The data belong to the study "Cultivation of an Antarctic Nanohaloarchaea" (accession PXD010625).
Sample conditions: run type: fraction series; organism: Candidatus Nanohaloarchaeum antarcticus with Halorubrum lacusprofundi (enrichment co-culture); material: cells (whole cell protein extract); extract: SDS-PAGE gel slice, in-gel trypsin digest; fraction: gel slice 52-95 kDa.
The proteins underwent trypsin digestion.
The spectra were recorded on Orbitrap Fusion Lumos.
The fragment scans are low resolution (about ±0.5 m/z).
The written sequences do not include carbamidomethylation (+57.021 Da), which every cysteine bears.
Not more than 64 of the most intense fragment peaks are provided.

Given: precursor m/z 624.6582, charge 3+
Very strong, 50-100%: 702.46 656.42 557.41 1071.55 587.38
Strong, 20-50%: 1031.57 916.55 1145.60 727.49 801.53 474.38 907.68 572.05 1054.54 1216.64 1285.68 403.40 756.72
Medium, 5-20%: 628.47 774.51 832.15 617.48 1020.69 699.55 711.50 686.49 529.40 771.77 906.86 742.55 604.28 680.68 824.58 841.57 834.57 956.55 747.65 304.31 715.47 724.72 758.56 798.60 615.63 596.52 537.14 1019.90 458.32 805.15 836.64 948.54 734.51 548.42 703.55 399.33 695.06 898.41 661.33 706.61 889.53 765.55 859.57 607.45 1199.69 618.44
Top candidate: RFPGVVANDDVDLAVER
Assignment confidence: 0.99
Formula: C81H130N24O27 | Monoisotopic mass: 1870.9537 Da | Explained intensity: 55% | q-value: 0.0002 | Neutral mass: 1870.953 Da | Order not fixed by the main ion series: R1-G4, V15-R17
Interpreted peaks:
- y2 or b2, 304.31
- y3, 403.40
- b4, 458.32
- y4, 474.38
- a5, 529.40
- b5, 557.41
- y5, 587.38
- a6, 628.47
- b6, 656.42
- y6, 702.46
- y6 isotope, 703.55
- b7, 727.49
- y7, 801.53
- b8, 841.57
- y8, 916.55
- b9, 956.55
- y9, 1031.57
- b10, 1071.55
- y10, 1145.60
- y11, 1216.64
- b12, 1285.68